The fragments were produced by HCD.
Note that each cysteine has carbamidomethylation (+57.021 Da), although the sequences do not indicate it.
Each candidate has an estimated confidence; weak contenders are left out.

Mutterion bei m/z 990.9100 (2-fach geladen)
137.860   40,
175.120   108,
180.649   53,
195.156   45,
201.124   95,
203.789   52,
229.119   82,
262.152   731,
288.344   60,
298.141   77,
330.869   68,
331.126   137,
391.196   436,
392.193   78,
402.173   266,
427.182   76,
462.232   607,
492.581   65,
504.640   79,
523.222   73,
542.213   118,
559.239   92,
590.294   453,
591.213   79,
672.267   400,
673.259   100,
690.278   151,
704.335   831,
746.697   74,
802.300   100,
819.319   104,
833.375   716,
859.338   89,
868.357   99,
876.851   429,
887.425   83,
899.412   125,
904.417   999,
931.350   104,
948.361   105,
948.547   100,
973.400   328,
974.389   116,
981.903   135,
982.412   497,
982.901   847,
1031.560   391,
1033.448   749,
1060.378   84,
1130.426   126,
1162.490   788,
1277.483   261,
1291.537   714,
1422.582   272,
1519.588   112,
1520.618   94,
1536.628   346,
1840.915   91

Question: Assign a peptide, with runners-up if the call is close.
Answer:
1) EVSENMEEEAENQAESR | 0.99

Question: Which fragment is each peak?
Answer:
  175.12 y_1
  262.15 y_2
  391.20 y_3
  462.23 y_4
  590.29 y_5
  704.34 y_6
  833.38 y_7
  904.42 y_8
  1033.45 y_9
  1162.49 y_10
  1291.54 y_11
  1422.58 y_12
  1536.63 y_13
  876.85 y_15(2+)
  229.12 b_2
  559.24 b_5
  690.28 b_6
  819.32 b_7
  948.36 b_8
  1277.48 b_11
  1519.59 b_13
  298.14 b_3-H2O
  427.18 b_4-H2O
  542.21 b_5-NH3
  672.27 b_6-H2O
  673.26 b_6-NH3
  802.30 b_7-NH3
  931.35 b_8-NH3
  1060.38 b_9-NH3
  1130.43 b_10-H2O
  201.12 a_2
  981.90 precursor-H2O(2+)
  331.13 SEN internal

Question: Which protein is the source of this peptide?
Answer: Nuclear autoantigenic sperm protein (NASP, P49321), residues 754 to 770.

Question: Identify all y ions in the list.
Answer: y1, y2, y3, y4, y5, y6, y7, y8, y9, y10, y11, y12, y13 and y15.

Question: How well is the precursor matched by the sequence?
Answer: That is an error of +2.0 ppm, since the calculated m/z is 990.9080.

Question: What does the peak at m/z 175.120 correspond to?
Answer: The signal at m/z 175.120 corresponds to y_1, namely the last residue (R), charge 1+.